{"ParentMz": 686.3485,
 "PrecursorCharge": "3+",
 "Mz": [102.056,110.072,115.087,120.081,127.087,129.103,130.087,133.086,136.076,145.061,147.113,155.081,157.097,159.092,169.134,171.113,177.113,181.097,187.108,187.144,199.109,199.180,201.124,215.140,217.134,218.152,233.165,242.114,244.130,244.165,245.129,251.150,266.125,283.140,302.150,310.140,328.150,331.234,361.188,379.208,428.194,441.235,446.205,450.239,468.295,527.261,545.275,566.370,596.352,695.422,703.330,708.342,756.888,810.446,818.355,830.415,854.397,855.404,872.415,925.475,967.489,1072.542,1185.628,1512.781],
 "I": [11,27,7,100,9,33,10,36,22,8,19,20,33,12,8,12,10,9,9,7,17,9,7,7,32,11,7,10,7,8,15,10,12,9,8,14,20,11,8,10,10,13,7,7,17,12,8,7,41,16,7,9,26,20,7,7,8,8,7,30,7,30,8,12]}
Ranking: unknown

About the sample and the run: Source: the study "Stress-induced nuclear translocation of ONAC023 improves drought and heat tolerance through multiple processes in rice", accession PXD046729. This sample is of Oryza sativa origin. The study asks how the rice NAC transcription factor ONAC023 is moved into the nucleus under drought and heat stress. Anti-FLAG immunoprecipitation followed by mass spectrometry was done on seedlings of a line overexpressing FLAG-tagged ONAC023 and on wild-type seedlings, after drought or heat stress, in two repeats, to find interacting proteins. Conditions of this sample: strain: Zhonghua 11 (japonica); material: seedlings; extract: anti-FLAG immunoprecipitation, in-gel trypsin digest. Instrument: LTQ Orbitrap Velos.